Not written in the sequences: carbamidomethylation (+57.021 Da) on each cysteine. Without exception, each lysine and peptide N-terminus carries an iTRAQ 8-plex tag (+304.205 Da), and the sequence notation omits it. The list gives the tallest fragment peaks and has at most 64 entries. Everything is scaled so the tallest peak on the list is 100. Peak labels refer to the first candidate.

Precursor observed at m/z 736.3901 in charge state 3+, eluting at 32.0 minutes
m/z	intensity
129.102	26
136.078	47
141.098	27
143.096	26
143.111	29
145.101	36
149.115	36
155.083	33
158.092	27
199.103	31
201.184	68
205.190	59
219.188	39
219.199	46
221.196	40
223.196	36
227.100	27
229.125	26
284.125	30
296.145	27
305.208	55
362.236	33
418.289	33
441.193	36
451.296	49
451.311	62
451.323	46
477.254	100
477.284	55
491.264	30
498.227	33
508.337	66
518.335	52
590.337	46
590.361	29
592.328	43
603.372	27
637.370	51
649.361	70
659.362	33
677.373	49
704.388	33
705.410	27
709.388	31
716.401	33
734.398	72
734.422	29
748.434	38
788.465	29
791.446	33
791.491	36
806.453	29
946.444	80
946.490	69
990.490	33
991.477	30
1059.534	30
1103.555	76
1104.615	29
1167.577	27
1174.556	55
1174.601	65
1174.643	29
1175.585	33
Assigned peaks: 451.32 -> y1, 508.34 -> y2, 637.37 -> y3, 734.42 -> y4, 791.45 -> y5, 362.24 -> b1, 477.25 -> b2, 590.34 -> b3, 677.37 -> b4, 734.40 -> b5, 946.49 -> b7, 1174.60 -> b9, 659.36 -> b4-H2O, 716.40 -> b5-H2O, 441.19 -> int PDID, 305.21 -> tag ion
Proposed peptides:
* GDISGPDIDIEGPEGK [0.99]
Modified residues: only the fixed ones; Calculated monoisotopic mass: 2206.1579 Da; Error: -4.3 ppm; Explained intensity: 31%; Bonds covered: 12 of 15; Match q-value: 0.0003; Species: Felis catus; Measured neutral mass: 2206.148 Da

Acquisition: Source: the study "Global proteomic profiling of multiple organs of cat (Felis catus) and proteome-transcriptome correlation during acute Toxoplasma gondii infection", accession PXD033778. This sample is of Felis catus origin. Sample conditions: time: 7 days post-infection. Digested with trypsin. Instrument | TripleTOF 5600.